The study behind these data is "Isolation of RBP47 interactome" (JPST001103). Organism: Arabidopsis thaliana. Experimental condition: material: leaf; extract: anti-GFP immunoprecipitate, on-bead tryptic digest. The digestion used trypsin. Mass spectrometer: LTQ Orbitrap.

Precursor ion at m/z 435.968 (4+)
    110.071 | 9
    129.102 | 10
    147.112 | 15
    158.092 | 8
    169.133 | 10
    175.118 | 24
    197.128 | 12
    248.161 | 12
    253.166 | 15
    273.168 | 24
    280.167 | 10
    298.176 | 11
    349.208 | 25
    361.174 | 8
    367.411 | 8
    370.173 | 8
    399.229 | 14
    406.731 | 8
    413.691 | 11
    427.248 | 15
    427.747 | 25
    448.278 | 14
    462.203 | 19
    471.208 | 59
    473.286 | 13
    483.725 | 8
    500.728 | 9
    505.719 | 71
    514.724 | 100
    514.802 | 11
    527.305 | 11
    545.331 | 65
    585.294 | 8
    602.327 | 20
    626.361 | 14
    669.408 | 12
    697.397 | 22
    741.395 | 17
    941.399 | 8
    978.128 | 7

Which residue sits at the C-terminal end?
Lysine, i.e. K.

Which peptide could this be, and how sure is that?
RKHDDSSDSPAPVTTK
Confidence in the match: 99%

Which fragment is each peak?
imm H 110.07, y1-H2O 129.10, y1 147.11, internal-PV-CO 169.13, internal-PV 197.13, y2 248.16, y5(2+) 273.17, internal-PVT-H2O 280.17, internal-PVT 298.18, y3 349.21, b6-H2O(2+) 361.17, b6(2+) 370.17, b7(2+) 413.69, y4 448.28, b8-H2O(2+) 462.20, b8(2+) 471.21, b9-H2O(2+) 505.72, b9(2+) 514.72, y5 545.33, b8 941.40

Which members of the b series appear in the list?
b6, b7, b8 and b9.